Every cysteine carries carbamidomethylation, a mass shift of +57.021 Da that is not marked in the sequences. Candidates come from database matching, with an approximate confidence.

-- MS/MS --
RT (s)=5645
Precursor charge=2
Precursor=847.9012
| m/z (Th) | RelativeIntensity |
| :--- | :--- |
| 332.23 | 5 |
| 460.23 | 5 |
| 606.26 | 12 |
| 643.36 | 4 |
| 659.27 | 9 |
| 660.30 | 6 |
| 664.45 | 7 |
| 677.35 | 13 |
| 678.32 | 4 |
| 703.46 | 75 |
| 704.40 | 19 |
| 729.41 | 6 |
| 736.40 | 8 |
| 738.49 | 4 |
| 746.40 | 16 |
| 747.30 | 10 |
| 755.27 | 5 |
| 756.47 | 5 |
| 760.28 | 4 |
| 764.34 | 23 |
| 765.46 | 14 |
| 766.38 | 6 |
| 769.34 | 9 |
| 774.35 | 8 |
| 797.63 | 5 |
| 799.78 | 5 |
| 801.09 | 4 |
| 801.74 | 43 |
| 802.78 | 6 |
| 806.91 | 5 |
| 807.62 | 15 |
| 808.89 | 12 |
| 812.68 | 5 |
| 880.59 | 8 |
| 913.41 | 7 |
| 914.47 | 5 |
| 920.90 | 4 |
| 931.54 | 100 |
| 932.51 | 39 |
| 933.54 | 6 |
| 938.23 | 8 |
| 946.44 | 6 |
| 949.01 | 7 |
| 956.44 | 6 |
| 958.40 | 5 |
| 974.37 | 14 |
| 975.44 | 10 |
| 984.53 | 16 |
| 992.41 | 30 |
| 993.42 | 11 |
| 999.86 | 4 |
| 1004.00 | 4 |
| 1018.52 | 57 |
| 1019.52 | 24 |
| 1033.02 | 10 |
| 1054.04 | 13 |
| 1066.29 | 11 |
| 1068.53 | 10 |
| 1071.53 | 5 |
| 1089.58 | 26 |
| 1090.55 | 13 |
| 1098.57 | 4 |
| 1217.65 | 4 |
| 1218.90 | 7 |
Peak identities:
m/z 703.46: y6
m/z 931.54: y8
m/z 1018.52: y9
m/z 1089.58: y10
m/z 1217.65: y11
m/z 677.35: b6
m/z 764.34: b7
m/z 992.41: b9
m/z 332.23: b3-H2O
m/z 460.23: b4-H2O
m/z 659.27: b6-H2O
m/z 746.40: b7-H2O
m/z 974.37: b9-H2O
m/z 736.40: a7
m/z 606.26: b5 or y5
m/z 678.32: b6 iso1
m/z 704.40: y6 iso1
m/z 765.46: b7 iso1
m/z 932.51: y8 iso1
m/z 993.42: b9 iso1
m/z 1019.52: y9 iso1
m/z 1090.55: y10 iso1
Candidates:
* DSFQQASPMPRLGNF | 99%
Modifications: none | Precursor mass error: -0.2 ppm | Cleavages seen: 5 of 14 | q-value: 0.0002 | Source protein: Probable clathrin heavy chain (chc1, Q10161) | Protein positions: 1652-1666 | Organism: Schizosaccharomyces pombe | Observed mass: 1693.788 Da

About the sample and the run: Sample origin: Schizosaccharomyces pombe OY26. The sample: strain: oy26; material: whole cell lysate; extract: in-gel digest with AspN. Enzyme used for proteolysis: Asp-N. Spectra were recorded on LTQ Orbitrap Elite using CID fragmentation. Fragments were measured at unit resolution, so match them within 0.5 m/z.